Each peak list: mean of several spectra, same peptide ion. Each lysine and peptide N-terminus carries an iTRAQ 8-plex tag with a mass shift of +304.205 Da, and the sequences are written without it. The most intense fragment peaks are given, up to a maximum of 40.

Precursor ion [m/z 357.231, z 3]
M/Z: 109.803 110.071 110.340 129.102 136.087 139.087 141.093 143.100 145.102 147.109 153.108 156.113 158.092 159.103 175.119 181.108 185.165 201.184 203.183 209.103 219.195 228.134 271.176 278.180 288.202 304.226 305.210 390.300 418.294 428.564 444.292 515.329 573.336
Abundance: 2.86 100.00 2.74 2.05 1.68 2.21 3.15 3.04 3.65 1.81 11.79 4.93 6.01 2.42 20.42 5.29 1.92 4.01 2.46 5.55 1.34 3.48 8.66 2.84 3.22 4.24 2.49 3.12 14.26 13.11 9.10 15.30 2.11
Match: LHAGVLR
How sure: 99%
Mods: only the fixed ones
Molecular formula: C41[13C]7H84N15[15N]O11
Protein match: Putative elongation factor TypA-like SVR3, chloroplastic (SVR3, F4K410)
Residues: 303-309
Organism: Arabidopsis thaliana
Residues the ladder does not order: G4-V5
Explained peaks: 175.119 y1, 288.202 y2, 444.292 y4, 515.329 y5, 418.294 b1, 278.180 b2++, 158.092 y1-NH3, 271.176 y2-NH3, 390.300 a1, 181.108 internal HA-CO, 209.103 internal HA, 228.134 internal AGV, 110.071 H immonium, 305.210 whole tag

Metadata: The sample was obtained from Arabidopsis thaliana. The method of fragmentation was HCD.